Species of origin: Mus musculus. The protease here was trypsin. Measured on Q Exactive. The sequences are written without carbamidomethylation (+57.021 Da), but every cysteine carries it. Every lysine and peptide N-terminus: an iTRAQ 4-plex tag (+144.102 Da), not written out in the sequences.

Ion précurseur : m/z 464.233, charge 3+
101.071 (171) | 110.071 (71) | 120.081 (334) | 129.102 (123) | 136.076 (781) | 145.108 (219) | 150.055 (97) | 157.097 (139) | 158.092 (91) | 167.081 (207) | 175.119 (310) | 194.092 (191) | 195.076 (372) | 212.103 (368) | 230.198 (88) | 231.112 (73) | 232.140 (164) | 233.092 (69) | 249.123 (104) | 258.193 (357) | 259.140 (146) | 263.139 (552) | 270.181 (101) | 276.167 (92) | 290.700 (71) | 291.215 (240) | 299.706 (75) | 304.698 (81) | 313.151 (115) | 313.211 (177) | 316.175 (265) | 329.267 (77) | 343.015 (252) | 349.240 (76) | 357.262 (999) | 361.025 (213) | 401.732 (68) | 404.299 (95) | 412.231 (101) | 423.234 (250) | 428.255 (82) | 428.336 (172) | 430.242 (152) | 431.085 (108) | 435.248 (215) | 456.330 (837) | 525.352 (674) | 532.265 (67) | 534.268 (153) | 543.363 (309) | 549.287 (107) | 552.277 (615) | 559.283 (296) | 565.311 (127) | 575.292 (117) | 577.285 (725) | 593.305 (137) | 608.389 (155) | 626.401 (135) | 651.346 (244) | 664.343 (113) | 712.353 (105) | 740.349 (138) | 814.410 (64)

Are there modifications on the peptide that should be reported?
No.

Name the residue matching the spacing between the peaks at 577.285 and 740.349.
Difference 163.064, in line with tyrosine (Y) (residue mass 163.063).

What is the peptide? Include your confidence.
GNFNYVEFTR (prob. 99%)

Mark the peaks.
175.12: y1 +R; 276.17: y2 +T; 423.23: y3 +F; 552.28: y4 +E; 651.35: y5 +V; 814.41: y6 +Y; 316.18: b2 +GN; 577.29: b4 +FN; 740.35: b5 +Y; 158.09: y1-NH3; 259.14: y2-NH3; 534.27: y4-H2O; 435.25: a3; 549.29: a4; 712.35: a5; 120.08: imm F; 136.08: imm Y; 145.11: tag ion

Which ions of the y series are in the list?
y1, y2, y3, y4, y5 and y6.

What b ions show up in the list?
b2, b4 and b5.

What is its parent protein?
Myosin regulatory light polypeptide 9 (Myl9, Q9CQ19), residues 152 to 161.

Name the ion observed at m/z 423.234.
m/z 423.234 is labelled y3, which refers to the last 3 residues (FTR), charge 1+.